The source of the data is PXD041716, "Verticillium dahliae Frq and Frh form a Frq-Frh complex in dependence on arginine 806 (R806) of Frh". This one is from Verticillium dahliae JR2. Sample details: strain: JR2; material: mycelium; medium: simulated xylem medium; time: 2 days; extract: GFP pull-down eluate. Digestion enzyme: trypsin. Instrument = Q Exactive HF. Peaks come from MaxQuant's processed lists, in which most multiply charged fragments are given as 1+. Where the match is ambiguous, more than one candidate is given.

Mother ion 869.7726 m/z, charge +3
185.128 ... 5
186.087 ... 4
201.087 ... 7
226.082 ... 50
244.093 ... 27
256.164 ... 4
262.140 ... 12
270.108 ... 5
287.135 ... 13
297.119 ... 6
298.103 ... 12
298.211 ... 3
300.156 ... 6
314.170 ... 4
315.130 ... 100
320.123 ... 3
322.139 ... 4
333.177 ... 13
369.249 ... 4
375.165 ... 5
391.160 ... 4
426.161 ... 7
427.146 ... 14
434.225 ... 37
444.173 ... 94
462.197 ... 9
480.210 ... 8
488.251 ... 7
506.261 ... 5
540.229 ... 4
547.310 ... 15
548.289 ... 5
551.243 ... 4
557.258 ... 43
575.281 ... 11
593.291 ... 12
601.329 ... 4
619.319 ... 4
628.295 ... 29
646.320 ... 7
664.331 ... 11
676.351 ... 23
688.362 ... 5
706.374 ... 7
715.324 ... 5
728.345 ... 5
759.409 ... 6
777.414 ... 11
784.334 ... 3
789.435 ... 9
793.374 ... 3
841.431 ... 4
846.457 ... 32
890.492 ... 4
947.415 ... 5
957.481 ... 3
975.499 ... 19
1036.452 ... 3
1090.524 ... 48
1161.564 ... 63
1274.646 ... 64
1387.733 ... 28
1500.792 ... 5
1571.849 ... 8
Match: (ac)-SNAELASSYAALILADEGIEITADK (0.99)
Calculated monoisotopic mass: 2606.2963 Da
Precursor mass error: -0.1 ppm
Bonds covered: 19 of 24
Protein: Large ribosomal subunit protein P1 (BJF96_g2626, A0A2J8FS10)
Location: 2-26
Taxon: Verticillium dahliae
Neutral mass: 2606.296 Da
Order not fixed by the main ion series: S1-N2, S8-A10, A11-L12, D24-K25
Peak annotations: b3 = 315.13; b4 = 444.17; y12 = 1274.65; y11 = 1161.56; b2-H2O = 226.08; y10 = 1090.52; b5 = 557.26; y4 = 434.23; y8 = 846.46; b6 = 628.30; y13 = 1387.73; b2 = 244.09; y6 = 676.35; y9 = 975.50; y5 = 547.31; b4-NH3 = 427.15; y3 = 333.18; a3 = 287.14; b3-NH3 = 298.10; y2 = 262.14; y7 = 789.44; y15 = 1571.85; y9²⁺ = 488.25; int(AE) = 201.09; b4-H2O = 426.16; int(LAD) = 300.16; b3-H2O = 297.12; b9-H2O = 947.42; b7 = 715.32; int(LA) = 185.13; int(SYA) = 322.14; int(AAL) = 256.16; int(AALI) = 369.25; int(AEL) = 314.17; b5-NH3 = 540.23; int(NA) = 186.09; int(ALI) = 298.21; y9-H2O = 957.48; b10 = 1036.45